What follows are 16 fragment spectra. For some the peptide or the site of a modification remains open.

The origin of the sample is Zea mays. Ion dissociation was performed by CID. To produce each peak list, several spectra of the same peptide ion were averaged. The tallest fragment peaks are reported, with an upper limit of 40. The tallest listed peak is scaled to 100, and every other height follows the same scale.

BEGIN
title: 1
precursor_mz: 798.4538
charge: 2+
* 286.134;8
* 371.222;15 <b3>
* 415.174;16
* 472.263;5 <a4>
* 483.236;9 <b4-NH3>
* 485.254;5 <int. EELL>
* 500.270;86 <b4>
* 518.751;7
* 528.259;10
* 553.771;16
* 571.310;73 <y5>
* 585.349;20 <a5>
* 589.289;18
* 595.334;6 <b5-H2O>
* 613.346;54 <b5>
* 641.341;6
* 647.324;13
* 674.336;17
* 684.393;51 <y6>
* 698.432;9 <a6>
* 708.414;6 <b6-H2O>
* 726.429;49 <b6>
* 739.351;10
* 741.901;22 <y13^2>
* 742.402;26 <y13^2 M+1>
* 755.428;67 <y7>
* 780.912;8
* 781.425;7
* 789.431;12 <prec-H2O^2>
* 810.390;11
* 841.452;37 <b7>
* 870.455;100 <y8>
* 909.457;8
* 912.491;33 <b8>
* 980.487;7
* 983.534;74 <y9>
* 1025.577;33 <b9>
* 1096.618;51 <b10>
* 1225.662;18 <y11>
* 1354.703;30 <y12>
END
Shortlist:
1. LKEELLDAIAPLDR 0.99

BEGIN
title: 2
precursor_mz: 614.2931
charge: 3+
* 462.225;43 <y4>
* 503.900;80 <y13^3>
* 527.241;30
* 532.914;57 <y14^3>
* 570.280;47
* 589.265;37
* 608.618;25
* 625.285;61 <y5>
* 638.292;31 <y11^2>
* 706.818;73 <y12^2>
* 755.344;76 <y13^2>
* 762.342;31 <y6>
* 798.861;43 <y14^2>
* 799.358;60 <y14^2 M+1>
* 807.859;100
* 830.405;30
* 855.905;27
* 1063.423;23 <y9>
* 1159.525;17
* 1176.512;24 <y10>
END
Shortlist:
1. MLSPHVLGEDHYN[+0.9840]TAR 0.99

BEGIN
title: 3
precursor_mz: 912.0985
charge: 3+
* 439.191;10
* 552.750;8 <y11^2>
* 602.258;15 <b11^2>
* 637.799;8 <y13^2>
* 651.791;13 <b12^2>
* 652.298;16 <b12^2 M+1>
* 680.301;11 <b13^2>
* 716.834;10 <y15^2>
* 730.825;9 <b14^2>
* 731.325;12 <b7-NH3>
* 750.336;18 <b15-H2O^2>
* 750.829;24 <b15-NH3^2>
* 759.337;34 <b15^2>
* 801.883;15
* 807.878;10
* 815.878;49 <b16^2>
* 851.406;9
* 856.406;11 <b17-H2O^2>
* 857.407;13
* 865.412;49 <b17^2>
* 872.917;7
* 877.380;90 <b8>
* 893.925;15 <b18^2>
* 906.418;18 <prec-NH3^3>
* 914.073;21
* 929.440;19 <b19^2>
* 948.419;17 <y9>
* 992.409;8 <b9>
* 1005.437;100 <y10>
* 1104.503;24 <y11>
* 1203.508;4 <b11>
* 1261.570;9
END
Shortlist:
1. NVGSFDKEDPNVGTGLVGAPAC[+57.0215]GDVMK 0.90

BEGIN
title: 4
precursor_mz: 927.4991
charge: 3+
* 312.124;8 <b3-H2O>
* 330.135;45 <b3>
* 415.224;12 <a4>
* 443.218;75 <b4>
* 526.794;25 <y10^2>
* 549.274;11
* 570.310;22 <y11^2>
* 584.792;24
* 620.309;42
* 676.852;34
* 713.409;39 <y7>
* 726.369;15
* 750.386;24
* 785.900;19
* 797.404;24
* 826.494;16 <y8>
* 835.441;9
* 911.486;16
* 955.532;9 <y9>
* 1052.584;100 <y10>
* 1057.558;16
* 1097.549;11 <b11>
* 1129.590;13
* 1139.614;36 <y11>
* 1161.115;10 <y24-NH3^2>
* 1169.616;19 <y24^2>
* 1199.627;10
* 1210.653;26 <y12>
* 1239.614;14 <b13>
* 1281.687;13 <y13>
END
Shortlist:
1. NSQLPGTQSLAAALFAASPELPDAVLAK 0.90

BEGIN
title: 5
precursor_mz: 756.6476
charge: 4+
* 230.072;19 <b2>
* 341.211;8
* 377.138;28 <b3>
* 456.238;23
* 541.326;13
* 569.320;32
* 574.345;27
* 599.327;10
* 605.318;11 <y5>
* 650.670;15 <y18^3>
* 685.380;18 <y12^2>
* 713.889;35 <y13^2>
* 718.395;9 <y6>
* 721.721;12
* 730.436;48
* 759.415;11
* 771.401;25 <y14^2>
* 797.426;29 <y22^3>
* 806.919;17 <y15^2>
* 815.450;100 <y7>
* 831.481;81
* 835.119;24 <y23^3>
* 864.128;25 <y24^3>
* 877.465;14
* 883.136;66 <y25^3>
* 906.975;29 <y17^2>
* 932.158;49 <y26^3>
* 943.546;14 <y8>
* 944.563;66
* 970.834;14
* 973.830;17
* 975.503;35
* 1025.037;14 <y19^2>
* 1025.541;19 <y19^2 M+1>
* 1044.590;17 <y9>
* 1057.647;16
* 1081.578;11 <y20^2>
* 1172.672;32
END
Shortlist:
1. NDFGSIDILVHSLAN[+0.9840]GPEVTKPLLETSR 0.99

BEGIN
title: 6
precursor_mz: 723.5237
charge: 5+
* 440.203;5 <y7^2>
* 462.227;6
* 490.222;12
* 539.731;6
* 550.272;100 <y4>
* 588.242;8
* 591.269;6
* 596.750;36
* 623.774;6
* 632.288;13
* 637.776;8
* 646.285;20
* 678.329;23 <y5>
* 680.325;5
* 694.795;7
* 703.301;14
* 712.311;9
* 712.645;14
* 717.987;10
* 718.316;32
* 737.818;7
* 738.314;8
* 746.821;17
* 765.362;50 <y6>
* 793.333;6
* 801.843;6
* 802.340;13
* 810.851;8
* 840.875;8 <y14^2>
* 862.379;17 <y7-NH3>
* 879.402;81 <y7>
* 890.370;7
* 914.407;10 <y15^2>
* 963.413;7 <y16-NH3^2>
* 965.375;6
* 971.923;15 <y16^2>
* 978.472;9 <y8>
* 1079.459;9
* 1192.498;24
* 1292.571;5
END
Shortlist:
1. N[+0.9840]YGRAC[+57.0215]YEC[+57.0215]LRGGLDFTKDDENVNSQPFMR 0.90

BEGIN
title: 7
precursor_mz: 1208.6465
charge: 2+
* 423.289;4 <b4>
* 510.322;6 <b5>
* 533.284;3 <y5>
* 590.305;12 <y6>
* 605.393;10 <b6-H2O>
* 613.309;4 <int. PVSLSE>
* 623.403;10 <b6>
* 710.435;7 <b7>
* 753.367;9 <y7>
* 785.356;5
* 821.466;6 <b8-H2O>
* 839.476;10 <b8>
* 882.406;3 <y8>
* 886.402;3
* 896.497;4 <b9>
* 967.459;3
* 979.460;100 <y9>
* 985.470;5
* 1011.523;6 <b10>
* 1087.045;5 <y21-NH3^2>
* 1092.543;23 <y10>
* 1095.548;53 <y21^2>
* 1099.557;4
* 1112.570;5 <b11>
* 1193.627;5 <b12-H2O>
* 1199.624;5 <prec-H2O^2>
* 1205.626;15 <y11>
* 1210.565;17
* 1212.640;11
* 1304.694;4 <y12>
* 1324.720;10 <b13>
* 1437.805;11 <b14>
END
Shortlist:
1. LIPVSLSEGDTVLLPEYGGTEVK 0.99

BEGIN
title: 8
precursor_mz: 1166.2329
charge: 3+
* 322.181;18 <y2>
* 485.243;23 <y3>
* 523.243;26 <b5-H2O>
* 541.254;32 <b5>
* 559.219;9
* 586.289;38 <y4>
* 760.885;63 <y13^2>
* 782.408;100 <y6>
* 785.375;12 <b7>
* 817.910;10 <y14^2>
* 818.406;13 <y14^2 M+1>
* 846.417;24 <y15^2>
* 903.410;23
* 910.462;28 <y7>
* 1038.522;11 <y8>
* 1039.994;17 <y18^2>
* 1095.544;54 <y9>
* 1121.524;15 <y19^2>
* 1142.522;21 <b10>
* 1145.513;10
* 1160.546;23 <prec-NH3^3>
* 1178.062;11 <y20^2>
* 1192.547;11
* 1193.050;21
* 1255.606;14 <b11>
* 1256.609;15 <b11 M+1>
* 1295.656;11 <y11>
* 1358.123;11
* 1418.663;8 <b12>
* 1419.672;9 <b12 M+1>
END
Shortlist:
1. NPESLPFDEILYC[+57.0215]NIGNPQSLGQQPVTYFR 0.99

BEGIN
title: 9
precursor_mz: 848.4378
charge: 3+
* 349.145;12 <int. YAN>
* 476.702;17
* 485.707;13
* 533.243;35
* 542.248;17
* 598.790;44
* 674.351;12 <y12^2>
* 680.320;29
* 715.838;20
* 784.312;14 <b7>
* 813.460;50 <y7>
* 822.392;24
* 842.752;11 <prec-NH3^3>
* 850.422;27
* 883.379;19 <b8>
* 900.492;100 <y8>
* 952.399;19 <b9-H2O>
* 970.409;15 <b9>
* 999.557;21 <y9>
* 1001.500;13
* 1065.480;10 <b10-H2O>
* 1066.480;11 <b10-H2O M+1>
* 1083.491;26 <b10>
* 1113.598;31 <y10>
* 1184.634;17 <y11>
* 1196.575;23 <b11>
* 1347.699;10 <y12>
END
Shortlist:
1. NPNDNTQVSLIYANVSPDDILLK 0.85

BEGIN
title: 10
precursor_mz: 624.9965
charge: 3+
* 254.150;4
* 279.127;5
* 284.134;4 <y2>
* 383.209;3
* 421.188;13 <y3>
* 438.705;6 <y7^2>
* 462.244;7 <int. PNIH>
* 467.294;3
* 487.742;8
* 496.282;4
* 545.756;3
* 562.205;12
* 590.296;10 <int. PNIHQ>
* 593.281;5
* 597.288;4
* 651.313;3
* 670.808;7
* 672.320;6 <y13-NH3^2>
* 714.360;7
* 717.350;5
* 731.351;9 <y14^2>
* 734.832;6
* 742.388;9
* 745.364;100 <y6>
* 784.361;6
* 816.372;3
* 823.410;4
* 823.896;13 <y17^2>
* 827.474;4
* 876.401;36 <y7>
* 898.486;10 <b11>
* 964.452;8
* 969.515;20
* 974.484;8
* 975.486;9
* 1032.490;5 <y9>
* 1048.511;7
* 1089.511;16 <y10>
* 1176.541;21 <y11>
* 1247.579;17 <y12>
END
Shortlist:
1. LLGGATIASGGVMPNIHQH 0.99

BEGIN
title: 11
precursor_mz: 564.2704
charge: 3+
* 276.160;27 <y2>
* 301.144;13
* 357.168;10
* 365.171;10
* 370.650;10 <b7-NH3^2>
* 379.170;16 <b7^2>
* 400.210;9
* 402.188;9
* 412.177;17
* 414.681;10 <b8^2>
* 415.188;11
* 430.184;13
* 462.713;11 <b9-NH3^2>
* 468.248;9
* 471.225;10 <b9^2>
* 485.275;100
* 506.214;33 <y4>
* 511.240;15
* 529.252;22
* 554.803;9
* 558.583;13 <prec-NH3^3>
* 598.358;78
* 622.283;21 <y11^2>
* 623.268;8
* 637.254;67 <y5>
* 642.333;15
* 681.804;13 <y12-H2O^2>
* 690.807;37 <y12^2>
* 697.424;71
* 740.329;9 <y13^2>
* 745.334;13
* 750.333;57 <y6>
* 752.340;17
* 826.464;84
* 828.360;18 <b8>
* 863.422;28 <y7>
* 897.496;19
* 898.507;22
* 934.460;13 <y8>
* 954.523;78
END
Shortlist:
1. NPVHN[+0.9840]GHALLMN[+0.9840]DTR 0.99

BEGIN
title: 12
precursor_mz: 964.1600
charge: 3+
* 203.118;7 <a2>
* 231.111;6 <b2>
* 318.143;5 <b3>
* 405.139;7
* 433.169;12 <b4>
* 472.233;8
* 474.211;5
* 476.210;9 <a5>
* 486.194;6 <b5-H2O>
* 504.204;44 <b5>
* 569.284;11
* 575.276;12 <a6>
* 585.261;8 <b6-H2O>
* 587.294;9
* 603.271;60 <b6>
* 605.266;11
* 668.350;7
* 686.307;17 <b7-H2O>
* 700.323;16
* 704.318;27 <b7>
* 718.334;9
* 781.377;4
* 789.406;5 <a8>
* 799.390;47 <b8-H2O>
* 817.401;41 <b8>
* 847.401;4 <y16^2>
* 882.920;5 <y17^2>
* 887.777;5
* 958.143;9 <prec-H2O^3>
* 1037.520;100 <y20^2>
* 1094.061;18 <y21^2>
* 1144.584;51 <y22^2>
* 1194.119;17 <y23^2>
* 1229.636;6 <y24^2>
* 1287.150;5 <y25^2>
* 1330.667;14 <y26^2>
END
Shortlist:
1. MVSDAVTIPVIASSGAGAVQHFSEIFEK 0.90

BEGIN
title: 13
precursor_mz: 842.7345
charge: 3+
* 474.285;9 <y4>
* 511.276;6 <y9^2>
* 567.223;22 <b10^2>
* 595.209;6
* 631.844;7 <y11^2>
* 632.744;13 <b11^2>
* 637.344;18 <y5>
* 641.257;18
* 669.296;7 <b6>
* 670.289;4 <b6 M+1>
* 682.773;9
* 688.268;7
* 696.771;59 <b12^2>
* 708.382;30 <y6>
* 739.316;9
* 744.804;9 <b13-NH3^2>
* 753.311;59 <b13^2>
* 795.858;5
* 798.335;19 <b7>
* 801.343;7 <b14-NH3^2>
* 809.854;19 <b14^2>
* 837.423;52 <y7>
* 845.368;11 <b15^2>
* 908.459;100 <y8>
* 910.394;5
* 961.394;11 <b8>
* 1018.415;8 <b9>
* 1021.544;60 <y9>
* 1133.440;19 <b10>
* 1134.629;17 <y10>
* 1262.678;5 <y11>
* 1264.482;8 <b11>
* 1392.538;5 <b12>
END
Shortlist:
1. M[+15.9949]VHN[+0.9840]GIEYGDMQLIAEAYDVLK 0.99

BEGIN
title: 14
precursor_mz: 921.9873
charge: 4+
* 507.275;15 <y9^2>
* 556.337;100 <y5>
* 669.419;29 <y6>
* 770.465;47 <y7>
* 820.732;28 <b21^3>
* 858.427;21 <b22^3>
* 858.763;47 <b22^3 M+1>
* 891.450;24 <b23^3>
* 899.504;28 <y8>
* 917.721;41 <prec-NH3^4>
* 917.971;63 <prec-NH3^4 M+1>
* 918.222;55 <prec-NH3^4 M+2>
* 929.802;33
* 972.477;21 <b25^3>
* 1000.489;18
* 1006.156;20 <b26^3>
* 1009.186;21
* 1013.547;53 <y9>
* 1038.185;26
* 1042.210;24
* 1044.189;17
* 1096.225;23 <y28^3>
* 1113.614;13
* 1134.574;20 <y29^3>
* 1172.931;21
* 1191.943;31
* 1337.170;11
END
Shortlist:
1. LGLDYVDILHAHDIEFTHLEQIVNETIPALQK 0.90

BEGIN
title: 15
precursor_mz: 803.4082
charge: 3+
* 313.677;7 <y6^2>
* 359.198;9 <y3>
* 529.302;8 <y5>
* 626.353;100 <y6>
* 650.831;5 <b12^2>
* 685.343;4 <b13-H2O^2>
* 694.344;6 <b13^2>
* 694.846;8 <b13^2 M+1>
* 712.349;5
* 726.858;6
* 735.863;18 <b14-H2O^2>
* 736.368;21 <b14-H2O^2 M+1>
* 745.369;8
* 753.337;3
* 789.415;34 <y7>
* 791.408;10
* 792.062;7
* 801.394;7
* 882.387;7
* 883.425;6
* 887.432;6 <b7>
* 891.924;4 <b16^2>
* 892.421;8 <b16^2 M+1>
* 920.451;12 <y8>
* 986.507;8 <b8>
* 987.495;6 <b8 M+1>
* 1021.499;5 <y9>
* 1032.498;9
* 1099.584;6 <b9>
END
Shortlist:
1. MTLYQHIVLSGGSTMYPGLPSR 0.90

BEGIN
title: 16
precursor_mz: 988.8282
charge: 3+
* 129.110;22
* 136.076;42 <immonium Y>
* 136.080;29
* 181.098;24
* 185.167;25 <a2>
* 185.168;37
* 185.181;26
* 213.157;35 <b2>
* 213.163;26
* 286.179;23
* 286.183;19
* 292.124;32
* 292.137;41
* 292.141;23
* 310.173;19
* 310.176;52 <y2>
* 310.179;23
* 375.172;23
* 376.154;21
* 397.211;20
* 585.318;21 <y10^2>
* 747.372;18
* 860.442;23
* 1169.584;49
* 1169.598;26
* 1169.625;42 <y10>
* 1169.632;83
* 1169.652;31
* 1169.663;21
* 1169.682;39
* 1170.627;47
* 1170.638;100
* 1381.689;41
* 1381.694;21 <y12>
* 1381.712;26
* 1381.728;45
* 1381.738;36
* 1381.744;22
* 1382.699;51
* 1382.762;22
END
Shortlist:
1. LVYQTALM[+15.9949]ESGFNLPDPKEFASSIYK 0.60